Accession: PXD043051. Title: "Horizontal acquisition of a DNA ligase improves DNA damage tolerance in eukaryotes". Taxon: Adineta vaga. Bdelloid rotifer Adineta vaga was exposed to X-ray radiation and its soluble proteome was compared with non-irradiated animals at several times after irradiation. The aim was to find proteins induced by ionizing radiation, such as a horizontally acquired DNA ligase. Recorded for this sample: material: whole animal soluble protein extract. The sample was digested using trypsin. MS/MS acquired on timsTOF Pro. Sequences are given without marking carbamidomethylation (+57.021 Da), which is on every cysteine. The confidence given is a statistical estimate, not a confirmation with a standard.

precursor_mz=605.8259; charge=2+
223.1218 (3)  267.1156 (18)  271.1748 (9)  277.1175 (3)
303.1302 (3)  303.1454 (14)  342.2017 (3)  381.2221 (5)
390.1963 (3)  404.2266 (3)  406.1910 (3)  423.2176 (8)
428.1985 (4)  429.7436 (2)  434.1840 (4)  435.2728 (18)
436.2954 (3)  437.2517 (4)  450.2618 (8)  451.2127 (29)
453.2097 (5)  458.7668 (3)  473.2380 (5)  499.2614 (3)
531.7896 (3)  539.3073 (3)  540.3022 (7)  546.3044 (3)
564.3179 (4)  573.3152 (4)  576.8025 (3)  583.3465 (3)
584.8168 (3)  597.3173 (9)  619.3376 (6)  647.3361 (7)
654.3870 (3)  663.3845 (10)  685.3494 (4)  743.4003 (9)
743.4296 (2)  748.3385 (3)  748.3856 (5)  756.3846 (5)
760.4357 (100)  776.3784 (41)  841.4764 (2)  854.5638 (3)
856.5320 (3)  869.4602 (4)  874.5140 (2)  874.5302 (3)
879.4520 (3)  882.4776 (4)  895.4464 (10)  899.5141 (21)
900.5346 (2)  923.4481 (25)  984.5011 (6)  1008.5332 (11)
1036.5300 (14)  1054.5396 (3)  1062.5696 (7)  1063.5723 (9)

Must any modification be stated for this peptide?
No, nothing to report.

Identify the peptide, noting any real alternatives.
MYRPVEFLR, secure

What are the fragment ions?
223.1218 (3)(?)  267.1156 (18)(a(2))  271.1748 (9)(y(2)-NH3)  277.1175 (3)(int(EF))
303.1302 (3)(?)  303.1454 (14)(?)  342.2017 (3)(?)  381.2221 (5)(?)
390.1963 (3)(?)  404.2266 (3)(?)  406.1910 (3)(?)  423.2176 (8)(a(3))
428.1985 (4)(?)  429.7436 (2)(?)  434.1840 (4)(b(3)-NH3)  435.2728 (18)(y(3))
436.2954 (3)(?)  437.2517 (4)(?)  450.2618 (8)(y(7)-NH3(2+))  451.2127 (29)(b(3))
453.2097 (5)(?)  458.7668 (3)(?)  473.2380 (5)(int(PVEF))  499.2614 (3)(?)
531.7896 (3)(y(8)-NH3(2+))  539.3073 (3)(?)  540.3022 (7)(y(8)(2+))  546.3044 (3)(y(4)-H2O)
564.3179 (4)(y(4))  573.3152 (4)(?)  576.8025 (3)(?)  583.3465 (3)(?)
584.8168 (3)(?)  597.3173 (9)(p-NH3(2+))  619.3376 (6)(a(5))  647.3361 (7)(b(5))
654.3870 (3)(?)  663.3845 (10)(y(5))  685.3494 (4)(?)  743.4003 (9)(?)
743.4296 (2)(?)  748.3385 (3)(?)  748.3856 (5)(a(6))  756.3846 (5)(?)
760.4357 (100)(y(6))  776.3784 (41)(b(6))  841.4764 (2)(?)  854.5638 (3)(?)
856.5320 (3)(?)  869.4602 (4)(?)  874.5140 (2)(?)  874.5302 (3)(?)
879.4520 (3)(?)  882.4776 (4)(?)  895.4464 (10)(a(7))  899.5141 (21)(y(7)-NH3)
900.5346 (2)(?)  923.4481 (25)(b(7))  984.5011 (6)(?)  1008.5332 (11)(a(8))
1036.5300 (14)(b(8))  1054.5396 (3)(?)  1062.5696 (7)(y(8)-NH3)  1063.5723 (9)(y(8)-NH3 isotope)

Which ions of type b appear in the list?
b3, b5, b6, b7 and b8.

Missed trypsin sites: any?
Zero missed sites.

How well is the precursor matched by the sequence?
Compared with the calculated m/z (605.8237), the error amounts to +3.6 ppm.